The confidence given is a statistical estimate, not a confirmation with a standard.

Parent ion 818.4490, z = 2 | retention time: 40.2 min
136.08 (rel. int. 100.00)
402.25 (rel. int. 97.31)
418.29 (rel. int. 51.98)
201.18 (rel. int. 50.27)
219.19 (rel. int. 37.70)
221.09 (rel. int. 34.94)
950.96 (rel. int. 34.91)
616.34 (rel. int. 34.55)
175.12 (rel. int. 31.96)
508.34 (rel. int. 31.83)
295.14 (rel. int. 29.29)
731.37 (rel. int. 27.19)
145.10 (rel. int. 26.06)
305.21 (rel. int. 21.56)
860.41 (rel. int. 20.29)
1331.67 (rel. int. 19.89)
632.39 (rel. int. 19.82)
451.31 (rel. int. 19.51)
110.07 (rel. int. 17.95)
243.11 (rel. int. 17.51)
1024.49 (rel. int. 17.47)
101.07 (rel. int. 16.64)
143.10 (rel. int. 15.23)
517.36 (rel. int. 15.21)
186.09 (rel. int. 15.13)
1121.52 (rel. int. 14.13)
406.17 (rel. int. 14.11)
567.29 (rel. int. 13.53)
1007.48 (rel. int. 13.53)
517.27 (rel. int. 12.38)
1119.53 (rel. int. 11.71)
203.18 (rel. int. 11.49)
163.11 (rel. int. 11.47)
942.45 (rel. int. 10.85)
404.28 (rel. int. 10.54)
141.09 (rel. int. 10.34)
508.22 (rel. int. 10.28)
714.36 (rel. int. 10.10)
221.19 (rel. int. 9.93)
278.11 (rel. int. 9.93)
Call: [iTRAQ8plex]-LVDSYMDGK[iTRAQ8plex] (prob. 99%)
Elemental formula: C58[13C]14H118N16[15N]2O22S
Theoretical neutral mass: 1634.8799 Da
Mass error: +2.2 ppm
Explained intensity: 28%
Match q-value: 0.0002
Organism: Penaeus vannamei
Measured neutral mass: 1634.883 Da
Order not fixed by the main ion series: S4-D7
Assigned peaks: 136.08 Imm-Y, 418.29 b(1), 508.34 y(2), 305.21 tag ion, 632.39 b(3), 451.31 y(1), 517.36 b(2), 1119.53 y(7)

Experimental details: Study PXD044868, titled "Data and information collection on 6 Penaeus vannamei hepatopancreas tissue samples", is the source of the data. Organism: Penaeus vannamei. The sample: material: hepatopancreas; treatment: white spot syndrome virus infection; time: 12 h post infection. The proteins were cleaved with trypsin. Instrument: Q Exactive HF.